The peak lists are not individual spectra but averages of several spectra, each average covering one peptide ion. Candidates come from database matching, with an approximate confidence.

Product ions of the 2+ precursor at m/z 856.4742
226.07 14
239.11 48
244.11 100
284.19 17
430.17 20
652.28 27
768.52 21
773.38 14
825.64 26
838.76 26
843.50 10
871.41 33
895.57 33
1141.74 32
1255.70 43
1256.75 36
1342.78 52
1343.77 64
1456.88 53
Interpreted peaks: {"244.11": "y2", "895.57": "y8", "1141.74": "y10", "1255.70": "y11", "1342.78": "y12", "226.07": "y2-H2O", "239.11": "b2-H2O", "1256.75": "y11 iso1"}
Proposed peptides:
- QQLSNDMALILLQPK (confidence 90%)
Mods: none
Formula: C75H130N20O23S
Calculated monoisotopic mass: 1710.9338 Da
Explained intensity: 54%
Residues whose order the peaks leave open: Q1-L3, D6-M7, A8-Q13, P14-K15

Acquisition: Taxonomy: Escherichia coli. Ion dissociation was performed by HCD. Fragment m/z values are accurate only to about 0.5.